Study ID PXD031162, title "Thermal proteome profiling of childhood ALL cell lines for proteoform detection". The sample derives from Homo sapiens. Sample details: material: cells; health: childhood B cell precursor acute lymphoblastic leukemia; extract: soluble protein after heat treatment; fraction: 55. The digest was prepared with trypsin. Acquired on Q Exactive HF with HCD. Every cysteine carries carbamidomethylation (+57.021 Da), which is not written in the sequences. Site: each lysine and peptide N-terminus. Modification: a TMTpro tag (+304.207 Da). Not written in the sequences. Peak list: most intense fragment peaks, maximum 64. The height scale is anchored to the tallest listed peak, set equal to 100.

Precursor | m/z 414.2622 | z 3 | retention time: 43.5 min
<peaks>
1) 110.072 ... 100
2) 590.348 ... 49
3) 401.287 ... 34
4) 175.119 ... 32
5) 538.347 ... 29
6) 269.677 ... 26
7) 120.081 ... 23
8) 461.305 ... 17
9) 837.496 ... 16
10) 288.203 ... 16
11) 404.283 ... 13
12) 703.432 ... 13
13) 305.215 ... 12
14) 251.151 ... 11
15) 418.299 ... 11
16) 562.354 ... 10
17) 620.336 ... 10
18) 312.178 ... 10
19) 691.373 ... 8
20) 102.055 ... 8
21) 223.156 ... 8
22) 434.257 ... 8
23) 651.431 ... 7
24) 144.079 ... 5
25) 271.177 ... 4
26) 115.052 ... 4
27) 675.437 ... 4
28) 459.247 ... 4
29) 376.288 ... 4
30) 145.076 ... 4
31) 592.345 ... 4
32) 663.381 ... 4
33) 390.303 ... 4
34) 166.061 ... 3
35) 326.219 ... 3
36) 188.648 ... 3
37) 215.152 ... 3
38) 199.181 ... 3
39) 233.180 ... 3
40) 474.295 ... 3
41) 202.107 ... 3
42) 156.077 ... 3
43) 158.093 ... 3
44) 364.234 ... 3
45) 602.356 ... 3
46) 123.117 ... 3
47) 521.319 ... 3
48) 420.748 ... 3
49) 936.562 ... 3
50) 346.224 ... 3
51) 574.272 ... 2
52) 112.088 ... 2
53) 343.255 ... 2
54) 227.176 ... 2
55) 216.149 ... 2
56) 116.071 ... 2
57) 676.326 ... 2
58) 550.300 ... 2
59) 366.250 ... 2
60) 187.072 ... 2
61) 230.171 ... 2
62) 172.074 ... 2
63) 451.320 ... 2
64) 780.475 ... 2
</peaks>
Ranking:
1) VGEIHLLR, probability 99%
PTMs: only the fixed ones
Molecular formula: C50[13C]7H98N14[15N]2O14
Calculated mass: 1239.7624 Da
Precursor mass error: +1.9 ppm
Protein: Signal transducer and activator of transcription 6 (STAT6, P42226)
Position in protein: 141-148
Observed mass: 1239.765 Da
Matched peaks:
imm(E)	102.055
imm(H)	110.072
imm(R-NH3)	112.088
y1-NH3	158.093
y1	175.119
internal GE	187.072
internal LL-CO	199.181
internal IH-CO	223.156
internal LL	227.176
internal IH	251.151
y4^2	269.677
y2-NH3	271.177
y2	288.203
whole tag	305.215
y5^2	326.219
internal IHL	364.234
a1	376.288
y3	401.287
b1	404.283
b5^2	420.748
b2	461.305
y4-NH3	521.319
y4	538.347
a3	562.354
b3	590.348
y5	651.431
a4	675.437
b4	703.432
y6	780.475
y7	837.496